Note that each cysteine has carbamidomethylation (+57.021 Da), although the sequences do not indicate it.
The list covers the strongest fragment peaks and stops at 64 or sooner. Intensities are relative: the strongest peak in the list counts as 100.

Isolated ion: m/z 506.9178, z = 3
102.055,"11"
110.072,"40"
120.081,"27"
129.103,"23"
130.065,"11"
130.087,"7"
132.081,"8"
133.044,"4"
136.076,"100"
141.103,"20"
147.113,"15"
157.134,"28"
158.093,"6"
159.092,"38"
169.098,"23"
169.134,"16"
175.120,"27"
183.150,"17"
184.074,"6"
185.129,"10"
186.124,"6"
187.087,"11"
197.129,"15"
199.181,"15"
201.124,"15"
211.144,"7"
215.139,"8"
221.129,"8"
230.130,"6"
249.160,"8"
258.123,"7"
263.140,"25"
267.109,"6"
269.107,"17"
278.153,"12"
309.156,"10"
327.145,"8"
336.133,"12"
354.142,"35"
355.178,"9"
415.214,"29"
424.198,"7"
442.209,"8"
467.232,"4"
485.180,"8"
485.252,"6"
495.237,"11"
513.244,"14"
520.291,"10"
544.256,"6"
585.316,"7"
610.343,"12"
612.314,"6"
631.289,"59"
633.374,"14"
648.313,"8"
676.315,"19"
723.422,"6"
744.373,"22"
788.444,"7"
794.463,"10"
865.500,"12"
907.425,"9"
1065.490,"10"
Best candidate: VPAWSAYISEHMK (almost certain, 99%)
Calculated monoisotopic mass: 1517.7337 Da
Precursor mass error: -1.4 ppm
Matched intensity: 52%
Cleavages seen: 8 of 12
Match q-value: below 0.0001
Protein match: HMG box domain-containing protein (NCU02695, Q7SH34)
Protein positions: 151-163
Taxon: Neurospora crassa
Neutral mass: 1517.732 Da
Order taken from the database: V1-P2, A3-A6
Peak assignments:
136.076  immonium Y
631.289  y5
110.072  immonium H
159.092  immonium W
354.142  int. SEH
415.214  y3
129.103  y1-H2O
744.373  y6
676.315  int. PAWSAY
169.134  a2
147.113  y1
197.129  b2
513.244  int. PAWSA
278.153  y2
336.133  int. SEH-H2O
102.055  immonium E
355.178  int. PAW
907.425  y7
485.180  int. SEHM
442.209  int. PAWS
130.087  y1-NH3
612.314  b6
544.256  y4

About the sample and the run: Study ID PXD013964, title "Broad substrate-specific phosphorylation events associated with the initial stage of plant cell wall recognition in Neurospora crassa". The sample was prepared from Neurospora crassa. Sample details: strain: FGSC 2489; genotype: wild type; medium: Vogel's salts, pre-grown on 2% sucrose; treatment: D-xylose; dose: 2 mM; time: 2 minute. The proteins were cleaved with trypsin. Measurements were performed with Q Exactive as the instrument.